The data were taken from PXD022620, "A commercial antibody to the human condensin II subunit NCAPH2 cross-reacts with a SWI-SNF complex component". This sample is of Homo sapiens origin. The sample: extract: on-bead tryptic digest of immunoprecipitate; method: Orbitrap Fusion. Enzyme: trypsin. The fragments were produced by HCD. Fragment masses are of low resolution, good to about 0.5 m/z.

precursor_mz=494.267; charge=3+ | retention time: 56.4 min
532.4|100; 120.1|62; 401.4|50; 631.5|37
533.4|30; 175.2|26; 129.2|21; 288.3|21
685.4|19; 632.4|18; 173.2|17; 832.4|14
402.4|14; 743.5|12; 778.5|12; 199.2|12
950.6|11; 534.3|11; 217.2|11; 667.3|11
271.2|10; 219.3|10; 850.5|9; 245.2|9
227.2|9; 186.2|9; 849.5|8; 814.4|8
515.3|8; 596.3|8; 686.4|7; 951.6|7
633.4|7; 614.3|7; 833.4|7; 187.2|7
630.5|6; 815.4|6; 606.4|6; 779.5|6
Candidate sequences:
1. EDTGKTAFVMLLR (high)
Modified residues: none
Elemental formula: C65H109N17O20S
Calculated mass: 1479.7755 Da
Intensity explained: 73%
Cleavages seen: 9 of 12
Source protein: Condensin-2 complex subunit G2 (NCAPG2, Q86XI2)
Protein's organism: Homo sapiens
Measured neutral mass: 1479.779 Da
Order not shown by the fragments: E1-D2, T3-K5
Identified fragments:
- y4, 532.4
- immonium F, 120.1
- y3, 401.4
- y5, 631.5
- y4 isotope, 533.4
- y1, 175.2
- y2, 288.3
- b7-H2O, 685.4
- b8-H2O or y7-NH3, 832.4
- y3 isotope, 402.4
- y6, 778.5
- y8, 950.6
- a2, 217.2
- y2-NH3, 271.2
- b8, 850.5
- b2, 245.2
- b2-H2O, 227.2
- y7, 849.5
- y4-NH3, 515.3
- y8 isotope, 951.6
- b6-H2O, 614.3
- y6 isotope, 779.5